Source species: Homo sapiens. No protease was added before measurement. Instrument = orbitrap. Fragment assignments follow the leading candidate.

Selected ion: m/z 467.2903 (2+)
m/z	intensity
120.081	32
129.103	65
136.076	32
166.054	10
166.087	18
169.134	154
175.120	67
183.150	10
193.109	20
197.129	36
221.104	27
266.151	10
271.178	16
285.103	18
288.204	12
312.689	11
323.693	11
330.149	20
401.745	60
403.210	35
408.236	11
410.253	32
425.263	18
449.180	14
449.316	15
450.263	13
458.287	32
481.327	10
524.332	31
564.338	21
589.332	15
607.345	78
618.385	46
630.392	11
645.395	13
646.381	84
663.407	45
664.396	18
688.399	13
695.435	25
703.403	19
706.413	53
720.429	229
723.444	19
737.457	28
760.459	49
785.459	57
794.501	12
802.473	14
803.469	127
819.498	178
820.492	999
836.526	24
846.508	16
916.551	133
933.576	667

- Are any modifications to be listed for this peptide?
  None to report.

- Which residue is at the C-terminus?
  L/I = leucine or isoleucine.

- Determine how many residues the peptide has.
  8 residues in total.

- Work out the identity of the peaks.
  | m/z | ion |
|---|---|
| 288.20 | y2 +RL |
| 425.26 | y3 +H |
| 524.33 | y4 +V |
| 737.46 | y6 +GR |
| 836.53 | y7 +V |
| 197.13 | b2 +PV |
| 410.25 | b4 +GR |
| 646.38 | b6 +VH |
| 323.69 | b6++ |
| 401.75 | b7++ +R |
| 271.18 | y2-NH3 |
| 408.24 | y3-NH3 |
| 663.41 | y5-NH3 |
| 720.43 | y6-NH3 |
| 819.50 | y7-NH3 |
| 785.46 | b7-NH3 |
| 169.13 | a2 |
| 618.39 | a6 |
| 458.29 | precursor-H2O++ |
| 933.58 | precursor |

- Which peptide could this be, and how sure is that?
  1) PVGRVHRL, confident